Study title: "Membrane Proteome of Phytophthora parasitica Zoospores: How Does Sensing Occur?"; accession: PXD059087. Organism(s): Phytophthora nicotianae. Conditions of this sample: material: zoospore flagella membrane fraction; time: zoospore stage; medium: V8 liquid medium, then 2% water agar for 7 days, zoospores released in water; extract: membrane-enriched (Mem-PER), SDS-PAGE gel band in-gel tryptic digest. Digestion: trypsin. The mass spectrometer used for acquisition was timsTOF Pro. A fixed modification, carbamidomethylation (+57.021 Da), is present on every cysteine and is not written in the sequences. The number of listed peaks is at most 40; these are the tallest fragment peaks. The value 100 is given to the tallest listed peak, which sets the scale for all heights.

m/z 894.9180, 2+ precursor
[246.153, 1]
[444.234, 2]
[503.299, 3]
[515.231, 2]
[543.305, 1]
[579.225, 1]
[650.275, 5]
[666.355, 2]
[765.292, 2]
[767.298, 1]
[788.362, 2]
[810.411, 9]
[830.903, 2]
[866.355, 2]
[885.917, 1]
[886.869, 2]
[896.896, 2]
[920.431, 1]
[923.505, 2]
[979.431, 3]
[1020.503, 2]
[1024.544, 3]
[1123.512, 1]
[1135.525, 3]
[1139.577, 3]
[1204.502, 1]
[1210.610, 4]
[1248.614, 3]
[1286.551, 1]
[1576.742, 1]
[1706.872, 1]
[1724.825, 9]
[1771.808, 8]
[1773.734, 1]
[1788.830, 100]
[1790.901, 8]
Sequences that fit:
* GGVM[+15.9949]M[+15.9949]AADTLGSYGSLAR (confident)
Modifications: oxidation on M4 and oxidation on M5
Elemental formula: C73H121N21O27S2
Calculated mass: 1787.8182 Da
Precursor mass error: +1.8 ppm
Share of listed intensity explained: 74%
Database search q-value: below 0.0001
Protein match: Proteasome subunit beta (AM587_10010161, W2MSG2)
Species: Phytophthora nicotianae
Precursor neutral mass: 1787.821 Da
Order not shown by the fragments: G1-V3, M4-A6, G11-S12, G14-L16, A17-R18
Peak labels:
246.15 → y2
503.30 → y5
515.23 → b6-64
579.23 → b6
650.28 → b7
666.36 → y6
765.29 → b8
788.36 → y15^2
810.41 → y8
866.36 → b9
885.92 → p-18^2
923.51 → y9
979.43 → b10
1024.54 → y10
1139.58 → y11
1210.61 → y12
1286.55 → b13
1788.83 → p